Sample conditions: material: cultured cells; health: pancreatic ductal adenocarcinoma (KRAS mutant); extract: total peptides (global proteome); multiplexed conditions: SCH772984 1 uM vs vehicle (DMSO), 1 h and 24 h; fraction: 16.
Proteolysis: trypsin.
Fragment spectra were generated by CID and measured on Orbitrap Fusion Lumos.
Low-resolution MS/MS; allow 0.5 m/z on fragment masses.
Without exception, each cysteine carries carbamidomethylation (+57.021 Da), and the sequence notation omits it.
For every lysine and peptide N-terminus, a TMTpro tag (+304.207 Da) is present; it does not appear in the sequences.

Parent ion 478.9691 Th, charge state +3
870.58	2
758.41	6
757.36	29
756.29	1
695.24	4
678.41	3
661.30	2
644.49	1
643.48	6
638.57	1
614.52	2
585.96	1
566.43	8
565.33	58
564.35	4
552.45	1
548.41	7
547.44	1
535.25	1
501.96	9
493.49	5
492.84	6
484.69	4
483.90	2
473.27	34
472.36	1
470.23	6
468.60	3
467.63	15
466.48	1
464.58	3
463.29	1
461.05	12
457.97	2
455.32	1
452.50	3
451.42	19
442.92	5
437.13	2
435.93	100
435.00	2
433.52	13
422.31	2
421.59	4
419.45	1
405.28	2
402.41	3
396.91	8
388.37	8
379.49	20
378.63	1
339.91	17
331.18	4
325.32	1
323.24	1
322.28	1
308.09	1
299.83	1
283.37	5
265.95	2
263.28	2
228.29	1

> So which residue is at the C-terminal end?
Lysine, K.

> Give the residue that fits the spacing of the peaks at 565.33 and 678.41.
The spacing comes out at 113.08. That corresponds to leucine or isoleucine (L/I), residue mass 113.08.

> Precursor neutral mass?
First m/z − 1.00728, then × 3: 1433.885 Da.

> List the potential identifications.
GAPLNINK, 99%

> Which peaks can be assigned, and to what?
{"y1": 451.42, "y2": 565.33, "y2++": 283.37, "y3": 678.41, "y3++": 339.91, "y4++": 396.91, "y6++": 501.96, "b4": 643.48, "b5": 757.36, "b5++": 379.49, "b6++": 435.93, "y2-NH3": 548.41, "b2 or y1-H2O": 433.52, "prec-H2O+++": 473.27, "y1 isotope": 452.50, "y2 isotope": 566.43, "b4 isotope": 644.49, "b5 isotope": 758.41}